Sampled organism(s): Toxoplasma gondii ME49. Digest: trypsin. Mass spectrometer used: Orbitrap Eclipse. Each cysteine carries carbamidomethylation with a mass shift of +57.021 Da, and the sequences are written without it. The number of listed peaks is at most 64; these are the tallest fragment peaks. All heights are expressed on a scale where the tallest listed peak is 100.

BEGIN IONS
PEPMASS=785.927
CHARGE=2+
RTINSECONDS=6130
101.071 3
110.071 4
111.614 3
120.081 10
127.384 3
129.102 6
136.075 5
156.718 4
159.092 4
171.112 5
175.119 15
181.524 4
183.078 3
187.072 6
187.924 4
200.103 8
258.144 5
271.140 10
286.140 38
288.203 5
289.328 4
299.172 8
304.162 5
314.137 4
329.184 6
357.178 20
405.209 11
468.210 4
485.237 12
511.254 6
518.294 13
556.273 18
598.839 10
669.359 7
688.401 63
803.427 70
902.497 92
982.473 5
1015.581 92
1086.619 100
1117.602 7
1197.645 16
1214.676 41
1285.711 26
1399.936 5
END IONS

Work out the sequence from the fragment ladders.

Taking the precursor at m/z 785.927 with its charge of 2+, we get a neutral mass of 1569.839 Da.

y ions, from the C-terminus, starting at water plus a proton (19.018):
y1 175.119: +156.101 = R
y2 304.162: +129.043 = E
y3 405.209: +101.047 = T
y4 518.294: +113.085 = L/I
y6 688.401: +170.107 = tentatively A + V, or G + L/I, order unknown
y7 803.427: +115.026 = D
y8 902.497: +99.070 = V
y9 1015.581: +113.084 = L/I
y10 1086.619: +71.038 = A
y11 1214.676: +128.057 = Q
y12 1285.711: +71.035 = A
Last y ion to MH+: 285.14 = tentatively E + R, or V + W, order unknown

The b ions, taken from the N-terminus, build up from a proton (1.007):
b? 187.072: +186.065 = tentatively W, or A + D, or E + G, order unknown
b? 286.140: +99.068 = V
b? 357.178: +71.038 = A
b? 485.237: +128.059 = Q
b? 556.273: +71.036 = A
b? 669.359: +113.086 = L/I

Sequence with mass gaps: <186.065>VAQALVD<170.107>LTER. Mass does not tell L from I, so L stands for either.

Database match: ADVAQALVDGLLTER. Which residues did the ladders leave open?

186.065: AD, 186.064 by calculation
170.107: GL, 170.106 by calculation
The peptide's calculated mass is 1569.836 Da.

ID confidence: 99%
Fragment assignments:
| m/z | ion |
|---|---|
| 175.119 | y1 |
| 304.162 | y2 |
| 405.209 | y3 |
| 518.294 | y4 |
| 688.401 | y6 |
| 803.427 | y7 |
| 902.497 | y8 |
| 1015.581 | y9 |
| 1086.619 | y10 |
| 1214.676 | y11 |
| 1285.711 | y12 |
| 187.072 | b2 |
| 286.140 | b3 |
| 357.178 | b4 |
| 485.237 | b5 |
| 556.273 | b6 |
| 669.359 | b7 |
| 1197.645 | y11-NH3 |
| 598.839 | y11-H2O++ |
| 468.210 | b5-NH3 |
| 258.144 | a3 |
| 329.184 | a4 |
| 171.112 | internal-VA |
| 200.103 | internal-AQ |
| 271.140 | internal-AQA |
| 299.172 | internal-VAQ |
| 101.071 | imm(Q) |